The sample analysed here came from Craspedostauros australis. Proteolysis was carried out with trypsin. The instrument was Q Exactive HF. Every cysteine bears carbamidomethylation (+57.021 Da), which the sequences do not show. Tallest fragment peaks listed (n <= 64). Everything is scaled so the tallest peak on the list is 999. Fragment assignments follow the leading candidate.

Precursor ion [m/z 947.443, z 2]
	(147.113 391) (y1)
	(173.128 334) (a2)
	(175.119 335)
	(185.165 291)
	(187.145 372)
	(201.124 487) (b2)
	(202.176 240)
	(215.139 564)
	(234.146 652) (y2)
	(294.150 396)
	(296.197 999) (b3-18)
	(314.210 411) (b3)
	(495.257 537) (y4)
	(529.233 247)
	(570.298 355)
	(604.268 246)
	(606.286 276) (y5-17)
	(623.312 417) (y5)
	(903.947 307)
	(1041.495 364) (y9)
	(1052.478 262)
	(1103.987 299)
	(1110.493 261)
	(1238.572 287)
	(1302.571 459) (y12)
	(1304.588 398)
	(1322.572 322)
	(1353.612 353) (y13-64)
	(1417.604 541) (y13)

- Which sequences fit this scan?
  * ISLYDGGM(+15.99)GTM(+15.99)IQNFSK (prob. 99%)

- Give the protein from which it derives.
  Uncharacterized protein (CAUS1442_LOCUS8864, A0A7R9WX40), residues 100 to 116.

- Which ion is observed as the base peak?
  m/z: 296.197 | Ion: b3-18 | Description: the first 3 residues (ISL), charge 1+ after loss of water

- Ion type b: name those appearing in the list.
  b2 and b3.